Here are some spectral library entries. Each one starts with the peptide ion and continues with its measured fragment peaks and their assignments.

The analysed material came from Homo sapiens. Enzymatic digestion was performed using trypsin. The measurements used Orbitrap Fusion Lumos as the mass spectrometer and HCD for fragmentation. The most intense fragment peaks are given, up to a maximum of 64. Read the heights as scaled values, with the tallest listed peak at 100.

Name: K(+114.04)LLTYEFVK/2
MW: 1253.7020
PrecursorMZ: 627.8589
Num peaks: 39
120.080 12 immonium F
129.102 17 y1-18
130.086 10 y1-17
131.081 4
135.398 6
136.075 20 immonium Y
141.101 12
144.507 6
147.112 21 y1
155.282 6
178.220 57
178.371 6
182.703 6
199.180 14 int(LL-28)
213.724 7
221.091 6
227.174 6 int(LL)
246.180 12 y2
328.234 29 a2
356.230 24 b2
380.584 6
393.247 12 y3
422.139 7
469.315 17 b3
471.292 20
522.298 9 y4
541.227 6 int(TYEF)
599.346 25
622.298 8
685.356 16 y5
786.402 58 y6
862.460 13 b6
876.470 10
881.490 7 y7-18
899.488 100 y7
1009.527 14 b7
1012.560 28 y8
1013.575 12
1029.524 16
Chance of being right: 99%